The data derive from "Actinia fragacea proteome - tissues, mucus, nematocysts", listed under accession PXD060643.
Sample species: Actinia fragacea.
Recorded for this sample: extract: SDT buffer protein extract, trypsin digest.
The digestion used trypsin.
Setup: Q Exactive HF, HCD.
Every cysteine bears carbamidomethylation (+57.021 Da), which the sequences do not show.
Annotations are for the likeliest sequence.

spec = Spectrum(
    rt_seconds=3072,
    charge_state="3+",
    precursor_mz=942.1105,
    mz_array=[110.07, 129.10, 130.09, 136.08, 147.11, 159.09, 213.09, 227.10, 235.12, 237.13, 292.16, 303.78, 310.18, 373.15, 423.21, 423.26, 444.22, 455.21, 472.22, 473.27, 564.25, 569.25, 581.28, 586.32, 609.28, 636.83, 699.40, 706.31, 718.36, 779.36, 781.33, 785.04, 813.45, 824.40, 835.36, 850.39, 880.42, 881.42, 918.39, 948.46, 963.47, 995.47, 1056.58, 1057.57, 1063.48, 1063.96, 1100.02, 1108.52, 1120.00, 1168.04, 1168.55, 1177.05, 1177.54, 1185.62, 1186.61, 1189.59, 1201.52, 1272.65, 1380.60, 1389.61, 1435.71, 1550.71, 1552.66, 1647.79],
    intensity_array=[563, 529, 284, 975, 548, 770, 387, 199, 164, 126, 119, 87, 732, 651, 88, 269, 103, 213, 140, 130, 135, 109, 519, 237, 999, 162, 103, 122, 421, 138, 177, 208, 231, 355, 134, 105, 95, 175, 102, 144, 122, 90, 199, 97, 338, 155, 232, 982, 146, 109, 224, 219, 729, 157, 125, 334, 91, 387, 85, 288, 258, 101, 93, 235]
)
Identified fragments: 110.07: immonium H, 129.10: y1-H2O, 130.09: y1-NH3, 136.08: immonium Y, 147.11: y1, 159.09: immonium W, 213.09: PD internal, 227.10: PE internal, 235.12: HP internal, 237.13: VH internal, 292.16: y2-H2O, 310.18: y2, 373.15: b3, 423.21: WVH internal, 423.26: y3, 444.22: a4, 455.21: PEID internal, 472.22: b4, 569.25: PEIDN internal, 581.28: a5, 586.32: y4, 609.28: b5, 636.83: y10 2+, 699.40: y5, 718.36: y11 2+, 813.45: y6, 824.40: y13 2+, 835.36: b7, 881.42: y14 2+, 948.46: b8, 995.47: y16 2+, 1056.58: y8, 1063.48: b9, 1100.02: y18-NH3 2+, 1108.52: y18 2+, 1120.00: b19 2+, 1168.04: y19-H2O 2+, 1168.55: y19-NH3 2+, 1177.05: y19 2+, 1177.54: b10, 1185.62: y9, 1201.52: b20 2+, 1272.65: y10, 1389.61: b12, 1435.71: y11, 1552.66: b13, 1647.79: y13
Leading candidate: GEWVHPEIDNPDYSEDKNLYLYK
Match confidence: 99%
Molecular formula: C129H182N30O42 | Theoretical neutral mass: 2823.3028 Da | Precursor error: +2.4 ppm | Bond coverage: 17 of 22 | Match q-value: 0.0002 | Source protein: Calreticulin (LOC116307343, A0A6P8J0L6) | Residues the ladder does not order: G1-W3, P6-E7, P11-D12, D16-K17